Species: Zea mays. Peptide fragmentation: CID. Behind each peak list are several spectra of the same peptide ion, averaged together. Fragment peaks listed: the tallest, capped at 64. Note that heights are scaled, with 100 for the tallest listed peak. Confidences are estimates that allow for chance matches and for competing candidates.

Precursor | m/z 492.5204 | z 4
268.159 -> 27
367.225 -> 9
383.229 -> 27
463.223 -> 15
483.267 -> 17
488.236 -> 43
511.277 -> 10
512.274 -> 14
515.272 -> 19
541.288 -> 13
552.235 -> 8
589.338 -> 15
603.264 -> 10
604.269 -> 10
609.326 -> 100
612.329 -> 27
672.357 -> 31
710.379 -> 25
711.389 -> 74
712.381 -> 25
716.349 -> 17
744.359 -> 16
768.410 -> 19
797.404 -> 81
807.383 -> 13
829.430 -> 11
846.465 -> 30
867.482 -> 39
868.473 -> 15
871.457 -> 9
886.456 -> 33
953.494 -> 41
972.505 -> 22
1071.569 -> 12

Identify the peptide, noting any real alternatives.
  VTDKPVAVGFGVSTPEHVK: firm, 99%

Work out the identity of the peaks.
609.326: y5+, 797.404: y7+, 711.389: b7+, 953.494: y9+, 867.482: b9+, 383.229: y3+, 268.159: int PVA, 710.379: y6+, 712.381: b7+ isotope, 868.473: b9+ isotope, 463.223: int PEHV, 512.274: y4+, 541.288: b5+, 1071.569: b11+, 367.225: int PVAV

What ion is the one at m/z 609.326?
The identity of the m/z 609.326 peak is y5+: the last 5 residues (PEHVK), charge 1+.

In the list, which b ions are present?
b5, b7, b9 and b11.

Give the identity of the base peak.
m/z 609.326 corresponds to y5+, i.e. the last 5 residues (PEHVK), charge 1+.

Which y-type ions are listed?
y3, y4, y5, y6, y7 and y9.